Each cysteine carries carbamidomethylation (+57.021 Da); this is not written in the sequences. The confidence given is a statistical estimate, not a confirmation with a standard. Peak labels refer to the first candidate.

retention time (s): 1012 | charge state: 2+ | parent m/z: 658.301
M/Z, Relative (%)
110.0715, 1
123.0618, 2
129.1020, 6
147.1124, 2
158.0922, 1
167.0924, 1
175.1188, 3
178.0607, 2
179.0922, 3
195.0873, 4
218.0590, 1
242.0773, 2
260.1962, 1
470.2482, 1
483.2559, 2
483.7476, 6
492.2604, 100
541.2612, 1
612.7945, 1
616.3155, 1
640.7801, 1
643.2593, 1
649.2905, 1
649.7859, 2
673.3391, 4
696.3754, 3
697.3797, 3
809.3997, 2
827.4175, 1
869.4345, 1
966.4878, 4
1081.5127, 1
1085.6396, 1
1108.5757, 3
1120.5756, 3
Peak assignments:
y1 +R 175.1188
y5 616.3155
y6 +G 673.3391
y9++ +PGR 492.2604
b2 +GC 218.0590
b6 643.2593
y1-NH3 158.0922
y8-NH3 869.4345
y9-NH3 966.4878
y9-H2O++ 483.2559
y9-NH3++ 483.7476
y10-NH3 1081.5127
y10-NH3++ 541.2612
p-H2O++ 649.2905
p-NH3++ 649.7859
Top candidate: GCDPGRGPTWGR [strong]
Modified residues: only the fixed ones | Theoretical neutral mass: 1314.5888 Da | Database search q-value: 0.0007 | Protein: MAP7 domain-containing protein 1 (MAP7D1, Q3KQU3) | Residues: 327-338 | Species: Homo sapiens | Order taken from the database: G1-C2, P4-R6, P8-G11

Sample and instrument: Source species: Homo sapiens. Sample conditions: material: right atrium biopsy; clinical group: mitral valve regurgitation; fraction: 3. Proteins were subjected to digestion with trypsin. Tandem mass spectra were obtained on Q Exactive by means of HCD fragmentation.